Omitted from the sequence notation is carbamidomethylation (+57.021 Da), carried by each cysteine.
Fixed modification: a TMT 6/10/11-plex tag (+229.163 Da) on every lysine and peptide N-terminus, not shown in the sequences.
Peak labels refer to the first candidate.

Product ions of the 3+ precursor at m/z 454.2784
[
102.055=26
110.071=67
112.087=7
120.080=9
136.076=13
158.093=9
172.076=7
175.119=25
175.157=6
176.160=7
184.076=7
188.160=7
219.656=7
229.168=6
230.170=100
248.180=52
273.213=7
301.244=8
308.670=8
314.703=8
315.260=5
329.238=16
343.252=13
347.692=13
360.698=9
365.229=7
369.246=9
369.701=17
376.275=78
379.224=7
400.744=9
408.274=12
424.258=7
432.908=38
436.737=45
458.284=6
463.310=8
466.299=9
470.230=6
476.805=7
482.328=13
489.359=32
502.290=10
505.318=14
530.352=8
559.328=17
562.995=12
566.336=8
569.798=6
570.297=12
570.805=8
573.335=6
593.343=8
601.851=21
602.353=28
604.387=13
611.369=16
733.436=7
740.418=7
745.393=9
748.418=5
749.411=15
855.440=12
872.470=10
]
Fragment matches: y1 +K at 376.275; y2 +L at 489.359; y3 +D at 604.387; y4 +E at 733.436; b3^2+ +RLE at 314.703; b4^2+ +E at 379.224; b5 +D at 872.470; b5^2+ at 436.737; b2-NH3 at 482.328; b3-NH3 at 611.369; b4-NH3 at 740.418; b5-NH3 at 855.440; imm(E) at 102.055; imm(R-NH3) at 112.087; tag ion at 230.170
Proposed peptides:
* RLEEDLK, 80%
* RLEEDIK, 15%
I/L variants: identical fragment masses.
Precursor neutral mass: 1359.813 Da

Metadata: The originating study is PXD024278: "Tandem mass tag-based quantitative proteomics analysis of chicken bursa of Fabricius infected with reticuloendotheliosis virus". The biological source of the sample is Gallus gallus. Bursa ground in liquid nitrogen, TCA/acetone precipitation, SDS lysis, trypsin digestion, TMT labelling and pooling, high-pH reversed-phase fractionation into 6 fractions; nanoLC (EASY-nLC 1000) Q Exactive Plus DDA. Sample details: strain: specific-pathogen-free chicken; material: bursa of Fabricius; fraction: 5. Enzyme: trypsin. Instrument and fragmentation method: Q Exactive Plus, HCD.